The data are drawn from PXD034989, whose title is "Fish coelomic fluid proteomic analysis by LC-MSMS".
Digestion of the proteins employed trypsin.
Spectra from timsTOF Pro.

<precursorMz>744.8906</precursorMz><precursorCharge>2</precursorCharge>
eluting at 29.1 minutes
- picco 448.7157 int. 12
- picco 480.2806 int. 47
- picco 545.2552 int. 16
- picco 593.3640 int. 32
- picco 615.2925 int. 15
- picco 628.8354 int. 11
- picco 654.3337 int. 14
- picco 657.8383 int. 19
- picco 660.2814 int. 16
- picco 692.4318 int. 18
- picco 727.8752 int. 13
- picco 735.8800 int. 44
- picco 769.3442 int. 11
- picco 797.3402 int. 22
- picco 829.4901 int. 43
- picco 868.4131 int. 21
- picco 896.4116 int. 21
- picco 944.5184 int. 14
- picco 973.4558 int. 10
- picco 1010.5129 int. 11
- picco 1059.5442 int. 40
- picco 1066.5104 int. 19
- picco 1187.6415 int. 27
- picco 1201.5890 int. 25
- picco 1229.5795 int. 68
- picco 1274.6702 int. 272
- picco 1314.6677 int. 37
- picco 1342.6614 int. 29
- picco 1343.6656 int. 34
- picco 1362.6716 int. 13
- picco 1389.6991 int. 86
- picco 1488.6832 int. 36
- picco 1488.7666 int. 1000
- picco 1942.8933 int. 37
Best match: VDSKDDHVIGYLK (very high)
Mods: none
Monoisotopic mass: 1487.7620 Da
Precursor error: +3.1 ppm
Intensity explained: 92%
Backbone bonds with an ion: 12 of 12
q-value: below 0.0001
Measured neutral mass: 1487.767 Da
Residues the ladder does not order: none
Fragment matches: 480.2806: y4; 593.3640: y5 +I; 692.4318: y6 +V; 829.4901: y7 +H; 944.5184: y8 +D; 1059.5442: y9 +D; 1187.6415: y10 +K; 1274.6702: y11 +S; 1389.6991: y12 +D; 545.2552: b5; 660.2814: b6 +D; 797.3402: b7 +H; 896.4116: b8 +V; 1066.5104: b10 +IG; 1229.5795: b11 +Y; 615.2925: b11(2+); 1342.6614: b12 +L; 628.8354: y11-H2O(2+); 769.3442: a7; 868.4131: a8; 1201.5890: a11; 1314.6677: a12; 735.8800: parent-H2O(2+); 1488.7666: parent; 1343.6656: b12 isotope